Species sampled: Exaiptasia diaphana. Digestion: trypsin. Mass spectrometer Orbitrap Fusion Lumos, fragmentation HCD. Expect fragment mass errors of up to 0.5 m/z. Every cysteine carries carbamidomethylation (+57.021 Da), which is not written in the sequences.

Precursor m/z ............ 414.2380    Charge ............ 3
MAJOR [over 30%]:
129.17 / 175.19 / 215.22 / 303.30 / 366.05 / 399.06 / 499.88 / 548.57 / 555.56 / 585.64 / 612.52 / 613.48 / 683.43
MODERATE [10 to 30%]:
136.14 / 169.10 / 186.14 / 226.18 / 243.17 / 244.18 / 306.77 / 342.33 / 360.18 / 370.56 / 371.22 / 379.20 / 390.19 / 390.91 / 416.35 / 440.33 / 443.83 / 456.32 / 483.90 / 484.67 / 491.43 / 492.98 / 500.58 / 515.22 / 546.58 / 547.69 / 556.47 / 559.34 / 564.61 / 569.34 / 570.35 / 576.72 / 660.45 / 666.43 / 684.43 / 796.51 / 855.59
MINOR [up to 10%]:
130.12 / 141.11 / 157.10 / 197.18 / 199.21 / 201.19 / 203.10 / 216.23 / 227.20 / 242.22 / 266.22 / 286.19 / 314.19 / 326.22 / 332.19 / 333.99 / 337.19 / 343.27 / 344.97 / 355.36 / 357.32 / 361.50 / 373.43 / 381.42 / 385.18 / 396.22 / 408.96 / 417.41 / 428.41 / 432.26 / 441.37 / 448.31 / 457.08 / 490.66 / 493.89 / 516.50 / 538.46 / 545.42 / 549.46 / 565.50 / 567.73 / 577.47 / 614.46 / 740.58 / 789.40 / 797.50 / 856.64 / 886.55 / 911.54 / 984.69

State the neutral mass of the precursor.
Take the m/z, subtract 1.00728, multiply what remains by 3, and you get 1239.692 Da.

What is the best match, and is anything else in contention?
AGQEDKPVLKR (99%)

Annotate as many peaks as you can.
175.19,y1
303.30,y2
416.35,y3
612.52,y5
740.58,y6
855.59,y7
428.41,y7++
984.69,y8
492.98,y8++
585.64,y10++
129.17,b2
417.41,y3 isotope
613.48,y5 isotope
856.64,y7 isotope

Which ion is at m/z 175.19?
The m/z 175.19 peak is y1, meaning the last residue (R), charge 1+.

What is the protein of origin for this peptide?
Sodium/potassium-transporting ATPase subunit alpha (A0A913XFF2), residues 471 to 481; number of other genes with the same peptide: 1.

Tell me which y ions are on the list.
y1, y2, y3, y5, y6, y7, y8 and y10.

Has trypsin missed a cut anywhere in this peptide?
The enzyme failed to cut after K10, giving a count of 1.